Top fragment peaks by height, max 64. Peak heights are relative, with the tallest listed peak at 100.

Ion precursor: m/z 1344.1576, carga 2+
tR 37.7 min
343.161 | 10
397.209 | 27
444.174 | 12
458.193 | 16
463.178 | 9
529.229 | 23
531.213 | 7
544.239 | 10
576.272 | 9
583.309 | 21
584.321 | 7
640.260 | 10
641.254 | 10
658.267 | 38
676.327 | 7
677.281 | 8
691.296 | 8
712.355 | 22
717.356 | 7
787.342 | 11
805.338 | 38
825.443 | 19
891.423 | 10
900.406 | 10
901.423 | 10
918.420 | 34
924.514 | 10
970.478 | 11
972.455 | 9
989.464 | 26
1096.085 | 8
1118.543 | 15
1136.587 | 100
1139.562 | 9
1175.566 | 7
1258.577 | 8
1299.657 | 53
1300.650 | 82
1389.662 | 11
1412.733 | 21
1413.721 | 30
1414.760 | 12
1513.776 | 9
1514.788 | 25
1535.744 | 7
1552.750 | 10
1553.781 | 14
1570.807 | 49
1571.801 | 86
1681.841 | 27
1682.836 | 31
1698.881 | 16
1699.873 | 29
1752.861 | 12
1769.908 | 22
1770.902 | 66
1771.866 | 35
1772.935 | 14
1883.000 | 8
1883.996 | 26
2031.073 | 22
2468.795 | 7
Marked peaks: 397.209 y3, 583.309 y5, 712.355 y6, 825.443 y7, 924.514 y8, 1136.587 y10, 1299.657 y11, 1412.733 y12, 1513.776 y13, 1570.807 y14, 1698.881 y15, 1769.908 y16, 1883.000 y17, 343.161 b3, 458.193 b4, 529.229 b5, 658.267 b6, 805.338 b7, 918.420 b8, 989.464 b9, 1553.781 y14-17, 1681.841 y15-17, 1752.861 y16-17, 640.260 b6-18, 641.254 b6-17, 787.342 b7-18, 900.406 b8-18, 972.455 b9-17, 1258.577 b12-17, 444.174 int(QDAE), 1300.650 y11 isotope, 1571.801 y14 isotope, 1682.836 y15-17 isotope, 1699.873 y15 isotope
Possible identities:
* DVQDAEFLAQGTLYPDVIESVSYK, probability 0.99
Modified residues: none | Formula: C121H183N27O42 | Monoisotopic mass: 2686.3014 Da | Cleavages seen: 17 of 23 | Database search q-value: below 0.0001 | Source protein: GMP synthase [glutamine-hydrolyzing] (guaA, Q1D5W6) | Residues: 318-341 | Neutral mass: 2686.301 Da | Stretches of unproven order: D1-Q3, P15-D16, S20-V21, S22-K24

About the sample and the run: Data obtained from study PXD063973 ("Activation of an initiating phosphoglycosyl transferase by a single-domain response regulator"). Sampled organism(s): Myxococcus xanthus DK 1622. Enzyme: trypsin. Peptides were fragmented with HCD and the spectra were recorded on Orbitrap Exploris 480.